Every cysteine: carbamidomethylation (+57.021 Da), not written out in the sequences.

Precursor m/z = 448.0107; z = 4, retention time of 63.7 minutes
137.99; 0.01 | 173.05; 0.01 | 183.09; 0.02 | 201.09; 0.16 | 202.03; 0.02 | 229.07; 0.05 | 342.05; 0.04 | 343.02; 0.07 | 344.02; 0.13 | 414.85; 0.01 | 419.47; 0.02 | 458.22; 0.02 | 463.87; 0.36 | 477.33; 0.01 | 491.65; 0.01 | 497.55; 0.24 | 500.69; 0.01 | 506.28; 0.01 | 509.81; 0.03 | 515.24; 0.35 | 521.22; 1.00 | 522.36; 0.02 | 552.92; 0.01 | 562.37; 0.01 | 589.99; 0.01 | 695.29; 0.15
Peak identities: 695.29 is y12^2+ | 463.87 is y12^3+ | 497.55 is y13^3+ | 521.22 is y14^3+ | 229.07 is b2 | 515.24 is y14-18^3+ | 201.09 is a2
Suggested sequence: DLATPISKFKEAVKKN
Match confidence: highly likely, 90%
Close rivals: none
Modifications: none; Calculated monoisotopic mass: 1788.0145 Da; Explained intensity: 83%; Cleavages seen: 3 of 15; Source protein: Aconitate hydratase, mitochondrial (SPAC24C9.06c, O13966); Species: Schizosaccharomyces pombe; Residues whose order the peaks leave open: D1-L2, P5-N16

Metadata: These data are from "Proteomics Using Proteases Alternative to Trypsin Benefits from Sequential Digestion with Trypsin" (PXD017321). The analysed material came from Schizosaccharomyces pombe OY26. Experimental condition: strain: oy26; material: whole cell lysate; extract: in-gel digest with AspN. The proteins were cleaved with Asp-N. Which instrument and fragmentation? LTQ Orbitrap Elite and CID. Fragment masses are of low resolution, good to about 0.5 m/z.